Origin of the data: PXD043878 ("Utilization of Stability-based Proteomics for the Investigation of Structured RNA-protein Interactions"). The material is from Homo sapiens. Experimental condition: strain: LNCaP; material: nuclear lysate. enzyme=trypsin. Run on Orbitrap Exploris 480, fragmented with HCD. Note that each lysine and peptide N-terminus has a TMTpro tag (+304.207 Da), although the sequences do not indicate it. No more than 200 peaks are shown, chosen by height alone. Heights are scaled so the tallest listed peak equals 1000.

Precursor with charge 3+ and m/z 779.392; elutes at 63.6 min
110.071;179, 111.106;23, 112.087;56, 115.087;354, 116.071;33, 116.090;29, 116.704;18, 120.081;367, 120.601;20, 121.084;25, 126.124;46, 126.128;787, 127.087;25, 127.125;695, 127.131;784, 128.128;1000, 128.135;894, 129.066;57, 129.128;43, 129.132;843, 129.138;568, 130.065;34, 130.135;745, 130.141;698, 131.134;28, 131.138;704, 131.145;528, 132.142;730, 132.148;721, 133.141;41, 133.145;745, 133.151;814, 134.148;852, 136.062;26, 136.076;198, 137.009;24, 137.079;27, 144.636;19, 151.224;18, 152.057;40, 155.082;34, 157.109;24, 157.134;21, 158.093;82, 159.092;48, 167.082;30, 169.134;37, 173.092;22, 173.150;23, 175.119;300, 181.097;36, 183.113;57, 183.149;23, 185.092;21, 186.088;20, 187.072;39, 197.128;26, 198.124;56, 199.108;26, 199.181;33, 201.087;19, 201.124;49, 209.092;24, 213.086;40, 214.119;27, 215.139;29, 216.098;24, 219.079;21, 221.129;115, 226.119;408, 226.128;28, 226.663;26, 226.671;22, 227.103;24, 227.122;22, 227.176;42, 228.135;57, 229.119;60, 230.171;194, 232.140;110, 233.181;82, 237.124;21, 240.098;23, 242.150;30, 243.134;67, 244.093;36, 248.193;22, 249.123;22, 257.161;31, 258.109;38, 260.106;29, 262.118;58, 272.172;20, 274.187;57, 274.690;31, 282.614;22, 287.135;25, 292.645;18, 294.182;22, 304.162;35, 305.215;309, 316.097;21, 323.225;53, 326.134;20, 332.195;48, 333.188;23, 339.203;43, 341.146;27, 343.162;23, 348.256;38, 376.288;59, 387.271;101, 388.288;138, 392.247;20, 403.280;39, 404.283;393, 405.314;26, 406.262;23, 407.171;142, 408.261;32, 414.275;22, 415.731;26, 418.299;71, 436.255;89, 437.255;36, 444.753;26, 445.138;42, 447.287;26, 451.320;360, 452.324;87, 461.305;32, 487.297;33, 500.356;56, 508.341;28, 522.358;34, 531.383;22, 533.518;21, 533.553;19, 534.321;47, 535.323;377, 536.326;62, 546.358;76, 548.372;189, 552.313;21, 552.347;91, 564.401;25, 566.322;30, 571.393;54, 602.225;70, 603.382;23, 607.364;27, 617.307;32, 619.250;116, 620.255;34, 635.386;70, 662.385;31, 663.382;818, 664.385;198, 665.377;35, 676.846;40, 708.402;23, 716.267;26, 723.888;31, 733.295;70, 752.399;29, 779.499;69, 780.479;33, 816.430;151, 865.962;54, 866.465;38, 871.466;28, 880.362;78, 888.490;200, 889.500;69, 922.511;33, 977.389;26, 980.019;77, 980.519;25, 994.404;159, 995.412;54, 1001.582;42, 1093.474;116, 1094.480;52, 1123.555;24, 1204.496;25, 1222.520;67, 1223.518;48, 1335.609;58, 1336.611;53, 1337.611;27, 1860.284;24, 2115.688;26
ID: VMQPQILEVNFNPDCER
Certainty: very strong, 99%
PTMs: only the fixed ones | Molecular formula: C95[13C]7H163N25[15N]2O31S2 | Theoretical neutral mass: 2335.1625 Da | Bonds covered: 14 of 16 | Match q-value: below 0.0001 | Neutral mass: 2335.154 Da | Order taken from the database: P4-Q5, P13-D14
Peaks accounted for:
112.09,imm. R-NH3
120.08,imm. F
121.08,imm. F 13C
126.12,reporter ion
126.13,reporter ion
127.13,reporter ion
127.13,reporter ion
128.13,reporter ion
128.14,reporter ion
129.13,reporter ion
129.13,reporter ion
129.14,reporter ion
130.14,reporter ion
130.14,reporter ion
131.13,reporter ion
131.14,reporter ion
131.15,reporter ion
132.14,reporter ion
132.15,reporter ion
133.14,reporter ion
133.15,reporter ion
133.15,reporter ion
134.15,reporter ion
157.11,y1-H2O+
158.09,y1-NH3+
175.12,y1+
185.09,internal PD-CO
198.12,internal QP-CO
199.18,internal IL-CO
201.12,internal EV-CO
213.09,internal PD
214.12,internal VN
215.14,internal LE-CO
226.12,internal QP
227.18,internal IL
229.12,internal EV
242.15,internal QI
243.13,internal LE
260.11,internal MQ
262.12,internal NF
287.14,y2-NH3+
304.16,y2+
305.22,intact tag
316.10,internal PDC
339.20,internal PQI
343.16,internal EVN
376.29,a1+
404.28,b1+
407.17,y3+
445.14,internal PDCE
535.32,b2+
536.33,b2+ 13C
602.23,y5-NH3+
619.25,y5+
620.26,y5+ 13C
635.39,a3+
663.38,b3+
664.39,b3+ 13C
716.27,y6-NH3+
733.30,y6+
871.47,b5-NH3+
880.36,y7+
888.49,b5+
889.50,b5+ 13C
994.40,y8+
995.41,y8+ 13C
1001.58,b6+
1093.47,y9+
1094.48,y9+ 13C
1204.50,y10-H2O+
1222.52,y10+
1223.52,y10+ 13C
1335.61,y11+
1336.61,y11+ 13C
1337.61,y11+ 13C2